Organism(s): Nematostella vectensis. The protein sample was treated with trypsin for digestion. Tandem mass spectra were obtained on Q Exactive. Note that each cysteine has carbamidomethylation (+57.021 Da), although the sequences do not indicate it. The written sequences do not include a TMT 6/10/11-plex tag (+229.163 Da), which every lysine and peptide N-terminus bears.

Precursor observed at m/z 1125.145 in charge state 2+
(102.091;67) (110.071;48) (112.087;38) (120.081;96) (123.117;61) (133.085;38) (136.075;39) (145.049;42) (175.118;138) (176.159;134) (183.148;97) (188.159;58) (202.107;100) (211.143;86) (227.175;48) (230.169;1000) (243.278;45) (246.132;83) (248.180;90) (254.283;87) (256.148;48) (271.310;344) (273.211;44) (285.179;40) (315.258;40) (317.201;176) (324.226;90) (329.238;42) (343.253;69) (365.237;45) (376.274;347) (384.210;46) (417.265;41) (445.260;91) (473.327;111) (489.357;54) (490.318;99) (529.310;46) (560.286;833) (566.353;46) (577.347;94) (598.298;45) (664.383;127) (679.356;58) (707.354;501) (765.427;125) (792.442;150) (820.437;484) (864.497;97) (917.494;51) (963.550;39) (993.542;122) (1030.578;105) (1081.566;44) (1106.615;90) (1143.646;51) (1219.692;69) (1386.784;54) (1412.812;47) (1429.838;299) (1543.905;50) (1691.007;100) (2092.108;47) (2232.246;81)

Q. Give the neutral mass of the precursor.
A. 2248.275 Da, obtained as 2 × (m/z − 1.00728).

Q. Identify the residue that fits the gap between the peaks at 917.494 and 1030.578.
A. The separation is 113.084, consistent with leucine or isoleucine (L/I) at residue mass 113.084.

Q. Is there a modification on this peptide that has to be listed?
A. No, none.

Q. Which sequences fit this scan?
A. SQDFLPILLEVTSSNK 99%

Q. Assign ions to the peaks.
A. 120.081: imm F | 183.148: LP-CO internal | 211.143: LP internal | 227.175: IL internal | 230.169: cleaved tag | 317.201: b1 | 324.226: LPI internal | 376.274: y1 | 417.265: a2 | 445.260: b2 | 490.318: y2 | 560.286: b3 | 566.353: PILLE internal | 577.347: y3 | 664.383: y4 | 679.356: a4 | 707.354: b4 | 765.427: y5 | 792.442: a5 | 820.437: b5 | 864.497: y6 | 917.494: b6 | 993.542: y7 | 1030.578: b7 | 1106.615: y8 | 1143.646: b8 | 1219.692: y9 | 1412.812: y11-NH3 | 1429.838: y11

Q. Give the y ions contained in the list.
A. y1, y2, y3, y4, y5, y6, y7, y8, y9 and y11.

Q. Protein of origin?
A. Integrin alpha-2 domain-containing protein (NEMVEDRAFT_v1g238305, A7RHH6), residues 946 to 961.